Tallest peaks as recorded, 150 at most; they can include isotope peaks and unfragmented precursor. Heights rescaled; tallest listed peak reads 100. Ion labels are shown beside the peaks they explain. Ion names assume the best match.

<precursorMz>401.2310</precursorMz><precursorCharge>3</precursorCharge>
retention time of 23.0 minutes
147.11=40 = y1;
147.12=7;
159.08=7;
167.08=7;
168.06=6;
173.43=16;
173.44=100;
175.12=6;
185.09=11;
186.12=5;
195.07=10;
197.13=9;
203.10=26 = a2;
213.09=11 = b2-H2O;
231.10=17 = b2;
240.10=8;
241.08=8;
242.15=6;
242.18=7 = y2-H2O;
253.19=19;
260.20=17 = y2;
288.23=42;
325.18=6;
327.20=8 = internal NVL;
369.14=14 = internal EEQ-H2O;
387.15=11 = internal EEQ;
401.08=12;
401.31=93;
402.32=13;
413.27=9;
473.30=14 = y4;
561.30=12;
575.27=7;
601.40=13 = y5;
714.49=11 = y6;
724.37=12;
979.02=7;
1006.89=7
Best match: TEEQLKNVLK
Posterior probability: 0.99
Modified residues: none
Molecular formula: C52H92N14O18
Error: -0.2 ppm
Source protein: UDP-N-acetylenolpyruvoylglucosamine reductase (murB, Q180P9)
Organism: Clostridioides difficile
Observed mass: 1200.671 Da

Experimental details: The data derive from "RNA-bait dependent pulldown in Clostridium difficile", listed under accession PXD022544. Sample source (organism): Clostridioides difficile 630. Conditions of this sample: strain: 630; material: cell lysate; extract: RNA-bait pull-down eluate (streptavidin beads). Enzyme used for proteolysis: trypsin. Measured on Orbitrap Fusion (HCD).